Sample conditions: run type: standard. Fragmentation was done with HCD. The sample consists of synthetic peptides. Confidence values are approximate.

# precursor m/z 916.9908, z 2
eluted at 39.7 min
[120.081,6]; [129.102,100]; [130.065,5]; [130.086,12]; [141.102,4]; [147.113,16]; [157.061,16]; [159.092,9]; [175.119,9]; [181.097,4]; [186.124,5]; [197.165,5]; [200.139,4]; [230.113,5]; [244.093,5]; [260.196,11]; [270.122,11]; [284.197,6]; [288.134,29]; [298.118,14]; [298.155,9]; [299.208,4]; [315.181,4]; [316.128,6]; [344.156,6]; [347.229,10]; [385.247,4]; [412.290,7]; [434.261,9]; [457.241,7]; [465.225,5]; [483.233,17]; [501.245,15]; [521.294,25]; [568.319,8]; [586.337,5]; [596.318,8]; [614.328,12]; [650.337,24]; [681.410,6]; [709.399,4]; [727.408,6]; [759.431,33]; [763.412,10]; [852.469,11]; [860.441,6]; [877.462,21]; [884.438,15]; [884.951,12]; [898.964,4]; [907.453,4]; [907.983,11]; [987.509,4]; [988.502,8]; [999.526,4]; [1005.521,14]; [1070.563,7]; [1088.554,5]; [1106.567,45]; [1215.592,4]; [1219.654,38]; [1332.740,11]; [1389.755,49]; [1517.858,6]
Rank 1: EWKGLLTQNIESSSLK 0.99
Chemical formula: C81H133N21O27 | Error: -0.5 ppm | Intensity explained: 82% | Bond coverage: 15 of 15 | Measured neutral mass: 1831.967 Da | Residues whose order the peaks leave open: none
Fragment annotation: y1-H2O at 129.102; y13 at 1389.755; y10 at 1106.567; y11 at 1219.654; y14^2+ at 759.431; a2 at 288.134; y5 at 521.294; y6 at 650.337; y8 at 877.462; b4-H2O at 483.233; y1 at 147.113; b4 at 501.245; b2-H2O at 298.118; y9 at 1005.521; b5 at 614.328; y1-NH3 at 130.086; parent-H2O^2+ at 907.983; y12 at 1332.740; y15^2+ at 852.469; y2 at 260.196; y3 at 347.229; y7 at 763.412; immonium W at 159.092; y4 at 434.261; b5-H2O at 596.318; y9-NH3 at 988.502; int(LTQN) at 457.241; int(KGLL) at 412.290; b9 at 1070.563; b6 at 727.408; y14 at 1517.858; b2 at 316.128; int(GLL) at 284.197; int(TQN) at 344.156; y8-NH3 at 860.441; int(TQ) at 230.113; y10-H2O at 1088.554; a5 at 586.337; int(KG) at 186.124; int(WK) at 315.181; int(KGL) at 299.208; int(GLLT) at 385.247; y9-H2O at 987.509; b6-H2O at 709.399